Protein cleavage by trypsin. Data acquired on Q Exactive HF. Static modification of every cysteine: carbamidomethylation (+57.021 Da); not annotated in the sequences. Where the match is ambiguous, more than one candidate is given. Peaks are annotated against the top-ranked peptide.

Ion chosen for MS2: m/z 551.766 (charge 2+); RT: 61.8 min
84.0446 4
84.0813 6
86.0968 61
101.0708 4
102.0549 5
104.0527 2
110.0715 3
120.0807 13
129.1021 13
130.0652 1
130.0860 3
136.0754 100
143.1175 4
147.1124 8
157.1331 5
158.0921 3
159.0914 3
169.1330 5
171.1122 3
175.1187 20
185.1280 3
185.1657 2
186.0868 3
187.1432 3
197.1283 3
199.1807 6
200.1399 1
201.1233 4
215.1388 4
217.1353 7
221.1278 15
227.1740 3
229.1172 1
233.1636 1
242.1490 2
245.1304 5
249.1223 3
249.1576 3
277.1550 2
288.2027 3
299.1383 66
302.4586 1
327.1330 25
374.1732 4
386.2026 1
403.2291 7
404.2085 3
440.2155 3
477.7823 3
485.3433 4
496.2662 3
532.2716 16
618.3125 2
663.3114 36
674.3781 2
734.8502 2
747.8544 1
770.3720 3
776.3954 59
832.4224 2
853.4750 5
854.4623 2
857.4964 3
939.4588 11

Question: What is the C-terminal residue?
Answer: Arginine, R.

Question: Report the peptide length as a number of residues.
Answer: 8 residues.

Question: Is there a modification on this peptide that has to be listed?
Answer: The answer is no.

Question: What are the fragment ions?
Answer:
ion	m/z
imm. E-H2O	84.0446
imm. L/I	86.0968
imm. E	102.0549
imm. M	104.0527
imm. Y	136.0754
y1-NH3	158.0921
y1	175.1187
ID-CO internal	201.1233
LM-CO internal	217.1353
ID internal	229.1172
LM internal	245.1304
YL-CO internal	249.1576
YL internal	277.1550
a2	299.1383
b2	327.1330
LME internal	374.1732
y3-NH3	386.2026
y3	403.2291
b3	440.2155
y4	532.2716
y5	663.3114
y6	776.3954
y7	939.4588

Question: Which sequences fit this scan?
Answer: YYLMEIDR (confident, 99%)